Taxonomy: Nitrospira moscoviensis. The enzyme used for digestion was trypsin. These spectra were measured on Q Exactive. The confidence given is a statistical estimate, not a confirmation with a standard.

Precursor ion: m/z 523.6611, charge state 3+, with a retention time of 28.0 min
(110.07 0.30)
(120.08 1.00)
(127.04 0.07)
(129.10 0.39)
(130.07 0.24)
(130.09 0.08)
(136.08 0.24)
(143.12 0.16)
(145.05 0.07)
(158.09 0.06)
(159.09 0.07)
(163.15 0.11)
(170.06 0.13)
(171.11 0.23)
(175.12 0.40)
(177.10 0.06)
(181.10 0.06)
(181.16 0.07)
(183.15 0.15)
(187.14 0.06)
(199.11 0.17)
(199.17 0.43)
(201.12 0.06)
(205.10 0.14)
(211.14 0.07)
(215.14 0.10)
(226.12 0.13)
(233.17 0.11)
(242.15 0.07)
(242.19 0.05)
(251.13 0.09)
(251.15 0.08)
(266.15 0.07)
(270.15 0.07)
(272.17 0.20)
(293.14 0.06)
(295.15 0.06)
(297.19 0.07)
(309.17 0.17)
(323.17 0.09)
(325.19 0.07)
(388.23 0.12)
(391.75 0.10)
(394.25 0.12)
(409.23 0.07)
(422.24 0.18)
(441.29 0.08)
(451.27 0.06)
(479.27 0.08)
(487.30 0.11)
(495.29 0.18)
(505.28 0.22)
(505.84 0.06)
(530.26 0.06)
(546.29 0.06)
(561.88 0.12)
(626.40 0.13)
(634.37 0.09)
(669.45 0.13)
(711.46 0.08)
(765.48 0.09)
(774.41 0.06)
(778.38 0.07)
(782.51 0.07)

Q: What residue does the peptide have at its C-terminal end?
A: It is arginine (R).

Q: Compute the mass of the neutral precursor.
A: 1567.961 Da, from (m/z − 1.00728) × 3.

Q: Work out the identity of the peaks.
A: [(175.12, "y1 +R"), (782.51, "y6"), (391.75, "y6^2"), (441.29, "y7^2 +V"), (561.88, "y9^2 +LK"), (626.40, "y10^2 +E"), (711.46, "y12^2 +GL"), (205.10, "b2 +FG"), (394.25, "b7^2"), (158.09, "y1-NH3"), (765.48, "y6-NH3"), (177.10, "a2"), (120.08, "immonium F")]

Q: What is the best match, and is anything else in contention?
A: FGLELKVPLLQRR
Confidence: very strong
Alternative assignments: none

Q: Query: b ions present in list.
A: b2 and b7.

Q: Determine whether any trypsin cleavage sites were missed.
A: 2 in total, after K6 and R12.

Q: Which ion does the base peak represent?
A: At m/z 120.08 the ion is immonium F, which denotes the immonium ion of phenylalanine.